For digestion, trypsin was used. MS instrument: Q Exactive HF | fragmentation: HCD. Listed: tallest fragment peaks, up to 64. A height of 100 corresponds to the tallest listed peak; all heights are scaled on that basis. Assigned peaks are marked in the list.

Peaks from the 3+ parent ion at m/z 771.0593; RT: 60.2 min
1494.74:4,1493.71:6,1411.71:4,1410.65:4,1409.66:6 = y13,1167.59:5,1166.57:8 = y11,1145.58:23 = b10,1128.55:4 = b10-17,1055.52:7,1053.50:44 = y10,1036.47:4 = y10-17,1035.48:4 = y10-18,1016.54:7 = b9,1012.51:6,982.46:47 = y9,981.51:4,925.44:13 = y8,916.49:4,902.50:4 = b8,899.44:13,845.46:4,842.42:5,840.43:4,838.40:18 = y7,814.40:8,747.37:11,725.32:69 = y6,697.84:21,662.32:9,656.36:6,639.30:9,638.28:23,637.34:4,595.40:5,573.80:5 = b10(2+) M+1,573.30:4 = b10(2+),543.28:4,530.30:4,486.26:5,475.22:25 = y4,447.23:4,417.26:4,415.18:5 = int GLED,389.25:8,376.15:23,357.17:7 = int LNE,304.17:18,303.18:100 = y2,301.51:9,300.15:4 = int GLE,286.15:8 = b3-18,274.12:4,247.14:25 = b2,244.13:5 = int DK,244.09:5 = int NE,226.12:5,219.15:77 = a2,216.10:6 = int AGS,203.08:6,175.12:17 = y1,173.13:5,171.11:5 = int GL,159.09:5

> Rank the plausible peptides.
FVGLEDKLNEIAGSLSYGDQR 99%

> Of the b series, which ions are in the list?
b2, b8, b9 and b10.

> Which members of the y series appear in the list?
y1, y2, y4, y6, y7, y8, y9, y10, y11 and y13.

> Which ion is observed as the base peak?
m/z 303.18: y2, the last 2 residues (QR), charge 1+.

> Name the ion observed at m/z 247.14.
The ion observed at m/z 247.14 is b2. It represents the first 2 residues (FV), charge 1+.